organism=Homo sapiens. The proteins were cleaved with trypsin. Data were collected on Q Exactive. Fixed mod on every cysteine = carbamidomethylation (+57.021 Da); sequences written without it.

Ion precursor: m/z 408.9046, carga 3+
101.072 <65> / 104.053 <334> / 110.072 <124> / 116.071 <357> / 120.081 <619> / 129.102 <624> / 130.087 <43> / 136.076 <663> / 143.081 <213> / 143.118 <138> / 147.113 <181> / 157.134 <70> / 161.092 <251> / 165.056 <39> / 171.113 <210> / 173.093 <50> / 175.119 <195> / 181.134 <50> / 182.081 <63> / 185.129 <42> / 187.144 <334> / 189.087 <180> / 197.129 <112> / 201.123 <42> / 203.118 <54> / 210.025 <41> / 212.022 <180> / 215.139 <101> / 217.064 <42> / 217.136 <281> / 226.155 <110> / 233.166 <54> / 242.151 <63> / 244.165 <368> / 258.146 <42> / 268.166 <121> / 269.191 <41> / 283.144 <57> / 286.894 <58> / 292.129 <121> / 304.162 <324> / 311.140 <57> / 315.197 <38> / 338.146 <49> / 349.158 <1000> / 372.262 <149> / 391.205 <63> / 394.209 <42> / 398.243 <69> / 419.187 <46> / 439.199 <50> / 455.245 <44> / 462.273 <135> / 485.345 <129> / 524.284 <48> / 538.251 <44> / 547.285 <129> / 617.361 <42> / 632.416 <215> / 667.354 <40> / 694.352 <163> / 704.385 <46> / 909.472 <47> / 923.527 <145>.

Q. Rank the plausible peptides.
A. STIGAYFLKPK (0.99)

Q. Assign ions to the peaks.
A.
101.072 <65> [unassigned] / 104.053 <334> [unassigned] / 110.072 <124> [unassigned] / 116.071 <357> [unassigned] / 120.081 <619> [imm(F)] / 129.102 <624> [y1-H2O] / 130.087 <43> [y1-NH3] / 136.076 <663> [imm(Y)] / 143.081 <213> [unassigned] / 143.118 <138> [unassigned] / 147.113 <181> [y1] / 157.134 <70> [unassigned] / 161.092 <251> [a2] / 165.056 <39> [unassigned] / 171.113 <210> [unassigned] / 173.093 <50> [unassigned] / 175.119 <195> [unassigned] / 181.134 <50> [unassigned] / 182.081 <63> [unassigned] / 185.129 <42> [unassigned] / 187.144 <334> [unassigned] / 189.087 <180> [b2] / 197.129 <112> [unassigned] / 201.123 <42> [unassigned] / 203.118 <54> [unassigned] / 210.025 <41> [unassigned] / 212.022 <180> [unassigned] / 215.139 <101> [unassigned] / 217.064 <42> [unassigned] / 217.136 <281> [unassigned] / 226.155 <110> [y2-H2O] / 233.166 <54> [unassigned] / 242.151 <63> [internal IGA] / 244.165 <368> [y2] / 258.146 <42> [unassigned] / 268.166 <121> [unassigned] / 269.191 <41> [unassigned] / 283.144 <57> [unassigned] / 286.894 <58> [unassigned] / 292.129 <121> [internal GAY] / 304.162 <324> [unassigned] / 311.140 <57> [unassigned] / 315.197 <38> [unassigned] / 338.146 <49> [unassigned] / 349.158 <1000> [unassigned] / 372.262 <149> [y3] / 391.205 <63> [unassigned] / 394.209 <42> [unassigned] / 398.243 <69> [y6++] / 419.187 <46> [unassigned] / 439.199 <50> [internal GAYF] / 455.245 <44> [unassigned] / 462.273 <135> [y8++] / 485.345 <129> [y4] / 524.284 <48> [unassigned] / 538.251 <44> [unassigned] / 547.285 <129> [unassigned] / 617.361 <42> [unassigned] / 632.416 <215> [y5] / 667.354 <40> [unassigned] / 694.352 <163> [unassigned] / 704.385 <46> [unassigned] / 909.472 <47> [unassigned] / 923.527 <145> [y8].

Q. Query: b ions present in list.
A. b2.

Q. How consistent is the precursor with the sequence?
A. Calculation gives m/z 408.9044, hence an error of +0.5 ppm.